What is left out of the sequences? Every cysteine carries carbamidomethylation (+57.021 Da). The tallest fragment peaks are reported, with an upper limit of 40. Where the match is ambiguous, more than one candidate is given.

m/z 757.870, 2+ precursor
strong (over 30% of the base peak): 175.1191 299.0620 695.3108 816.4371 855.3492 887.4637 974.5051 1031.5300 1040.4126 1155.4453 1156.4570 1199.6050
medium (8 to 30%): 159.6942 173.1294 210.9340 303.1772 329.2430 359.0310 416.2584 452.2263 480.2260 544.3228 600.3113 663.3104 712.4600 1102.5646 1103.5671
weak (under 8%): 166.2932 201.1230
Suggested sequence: GNSGPAGSAGSQGAIGAR (confidence 99%)
Calculated mass: 1513.7233 Da | Bond coverage: 10 of 17 | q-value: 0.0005 | Precursor neutral mass: 1513.725 Da
Fragment assignments: 175.1191 y1, 303.1772 y3, 416.2584 y4, 544.3228 y6, 600.3113 y14 2+, 816.4371 y9, 887.4637 y10, 974.5051 y11, 1031.5300 y12, 1102.5646 y13, 1103.5671 y13 isotope, 1199.6050 y14

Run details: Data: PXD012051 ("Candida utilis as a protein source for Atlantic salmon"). The sample comes from Salmo salar. Atlantic salmon were fed a fishmeal control diet or diets with soybean meal and/or Candida utilis yeast to study distal intestine responses and plasma proteome changes. Plasma from four fish per diet (fishmeal, soybean meal, soybean meal plus 200 g/kg C. utilis, fishmeal plus 200 g/kg C. utilis) was sampled after 30 days of feeding and analysed by label-free proteomics. Experimental condition: material: blood plasma. enzyme=trypsin. Instrument used: Q Exactive.